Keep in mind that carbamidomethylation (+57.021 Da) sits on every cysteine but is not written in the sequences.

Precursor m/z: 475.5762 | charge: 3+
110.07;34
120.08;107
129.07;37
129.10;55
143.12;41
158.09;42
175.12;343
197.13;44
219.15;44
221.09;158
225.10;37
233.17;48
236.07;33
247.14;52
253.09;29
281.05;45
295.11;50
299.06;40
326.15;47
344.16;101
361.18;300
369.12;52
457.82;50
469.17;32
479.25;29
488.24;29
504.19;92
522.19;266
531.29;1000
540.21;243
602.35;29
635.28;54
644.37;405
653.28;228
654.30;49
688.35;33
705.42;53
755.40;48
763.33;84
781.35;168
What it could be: {"N(+0.98)HESALQLGLGER": "secure, 99%"}
Bonds covered: 8 of 12
Source protein: E3 ubiquitin-protein ligase ZSWIM2 (ZSWIM2, Q8NEG5)
Annotation:
y(5) 531.29
y(6) 644.37
y(1) 175.12
y(3) 361.18
b(5)-18 522.19
b(5) 540.21
b(6) 653.28
b(7) 781.35
y(3)-17 344.16
b(7)-18 763.33
b(6)-18 635.28
y(7)-17 755.40
y(1)-17 158.09
a(2) 225.10
imm(H) 110.07
b(2)-17 236.07
b(4) 469.17
b(2) 253.09

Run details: Sample from Homo sapiens. Digestion was done with trypsin. The method of fragmentation was HCD.